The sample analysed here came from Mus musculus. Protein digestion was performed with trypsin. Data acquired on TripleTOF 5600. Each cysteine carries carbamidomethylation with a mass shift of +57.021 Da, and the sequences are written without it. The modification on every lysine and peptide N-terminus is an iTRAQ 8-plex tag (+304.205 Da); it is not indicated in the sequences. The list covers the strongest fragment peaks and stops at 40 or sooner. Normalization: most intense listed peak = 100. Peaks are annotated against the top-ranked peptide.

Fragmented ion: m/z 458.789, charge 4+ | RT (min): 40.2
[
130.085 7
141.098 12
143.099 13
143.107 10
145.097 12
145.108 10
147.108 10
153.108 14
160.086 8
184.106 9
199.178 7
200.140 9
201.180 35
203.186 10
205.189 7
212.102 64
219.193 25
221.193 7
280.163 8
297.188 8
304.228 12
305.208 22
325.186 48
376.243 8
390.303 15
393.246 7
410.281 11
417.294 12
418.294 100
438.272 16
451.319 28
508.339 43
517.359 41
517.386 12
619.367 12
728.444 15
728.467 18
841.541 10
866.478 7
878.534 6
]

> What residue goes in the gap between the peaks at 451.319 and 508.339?
The gap amounts to 57.020; the matching residue is glycine (G) at residue mass 57.021.

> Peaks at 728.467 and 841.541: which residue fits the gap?
The gap equals 113.074 and corresponds to leucine or isoleucine (L/I), which has a residue mass of 113.084.

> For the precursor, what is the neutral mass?
1831.127 Da, found by subtracting 1.00728 from the m/z and multiplying the difference by 4.

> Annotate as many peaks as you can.
451.32 [y1], 508.34 [y2], 878.53 [y5], 418.29 [b1], 517.36 [b2], 728.47 [b4], 841.54 [b5], 619.37 [y3-NH3], 390.30 [a1], 325.19 [int. PNI], 438.27 [int. PNIL]

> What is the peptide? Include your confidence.
1) IVPNILLEQGK: secure, 99%

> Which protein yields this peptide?
Citrate synthase, mitochondrial (Cs, Q9CZU6), residues 383 to 393.

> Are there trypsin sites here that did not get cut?
Zero missed sites.

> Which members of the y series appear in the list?
y1, y2 and y5.

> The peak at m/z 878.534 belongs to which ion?
You are looking at y5 at m/z 878.534, which corresponds to the last 5 residues (LEQGK), charge 1+.